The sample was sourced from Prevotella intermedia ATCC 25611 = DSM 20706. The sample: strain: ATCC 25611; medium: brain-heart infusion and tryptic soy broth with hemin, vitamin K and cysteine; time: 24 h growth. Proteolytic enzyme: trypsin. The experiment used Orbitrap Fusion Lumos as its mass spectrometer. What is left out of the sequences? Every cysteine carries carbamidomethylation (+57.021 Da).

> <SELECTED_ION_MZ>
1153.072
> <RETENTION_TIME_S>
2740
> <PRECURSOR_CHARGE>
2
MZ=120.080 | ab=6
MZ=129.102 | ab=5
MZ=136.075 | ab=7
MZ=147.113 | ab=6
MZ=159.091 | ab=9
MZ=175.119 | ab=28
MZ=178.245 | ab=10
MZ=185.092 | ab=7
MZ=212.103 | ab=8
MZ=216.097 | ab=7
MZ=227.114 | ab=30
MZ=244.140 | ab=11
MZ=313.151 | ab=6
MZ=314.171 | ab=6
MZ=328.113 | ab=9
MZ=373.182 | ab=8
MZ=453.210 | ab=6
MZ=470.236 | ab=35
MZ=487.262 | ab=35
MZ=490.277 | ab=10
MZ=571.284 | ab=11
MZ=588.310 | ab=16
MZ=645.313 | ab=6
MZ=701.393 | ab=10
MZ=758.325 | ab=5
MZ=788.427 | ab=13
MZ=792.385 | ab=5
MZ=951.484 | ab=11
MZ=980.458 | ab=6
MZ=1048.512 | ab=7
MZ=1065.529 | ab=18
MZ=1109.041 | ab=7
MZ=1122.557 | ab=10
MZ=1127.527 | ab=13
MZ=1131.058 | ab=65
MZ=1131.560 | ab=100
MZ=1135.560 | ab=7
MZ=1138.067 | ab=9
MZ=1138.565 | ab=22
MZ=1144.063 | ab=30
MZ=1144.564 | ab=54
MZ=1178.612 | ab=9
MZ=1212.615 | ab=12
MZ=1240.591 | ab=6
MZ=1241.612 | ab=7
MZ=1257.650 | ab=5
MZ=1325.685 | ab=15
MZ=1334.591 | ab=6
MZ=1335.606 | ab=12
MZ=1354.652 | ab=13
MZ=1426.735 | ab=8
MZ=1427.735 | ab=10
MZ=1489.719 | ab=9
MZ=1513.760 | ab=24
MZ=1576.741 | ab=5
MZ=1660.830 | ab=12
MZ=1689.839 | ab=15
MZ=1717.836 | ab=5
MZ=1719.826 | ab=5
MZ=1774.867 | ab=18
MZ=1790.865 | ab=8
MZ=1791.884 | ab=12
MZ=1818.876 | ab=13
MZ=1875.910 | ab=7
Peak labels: 175.119 (y1 +R), 487.262 (y4 +PNT), 588.310 (y5 +T), 701.393 (y6 +I), 788.427 (y7 +S), 951.484 (y8 +Y), 1065.529 (y9 +N), 1178.612 (y10 +I), 1325.685 (y11 +F), 1426.735 (y12 +T), 1513.760 (y13 +S), 1660.830 (y14 +F), 1774.867 (y15 +N), 1875.910 (y16 +T), 244.140 (b2 +SR), 645.313 (b5 +WTN), 792.385 (b6 +F), 980.458 (b8 +ST), 1127.527 (b9 +F), 1354.652 (b11 +IN), 1717.836 (b14 +YSI), 1818.876 (b15 +T), 373.182 (y3-NH3), 470.236 (y4-NH3), 571.284 (y5-NH3), 1048.512 (y9-NH3), 227.114 (b2-NH3), 1689.839 (a14), 1144.063 (precursor-H2O²⁺), 1144.564 (precursor-NH3²⁺), 212.103 (internal PN), 216.097 (internal TN), 313.151 (internal TPN), 120.080 (imm. F), 136.075 (imm. Y), 159.091 (imm. W), 1427.735 (y12 13C)
Peptide: SRWTNFSTFINYSITPNTR (prob. 99%)
Molecular formula: C104H153N29O31
Calculated monoisotopic mass: 2304.1287 Da
Share of listed intensity explained: 59%
Bond coverage: 15 of 18
Neutral mass: 2304.129 Da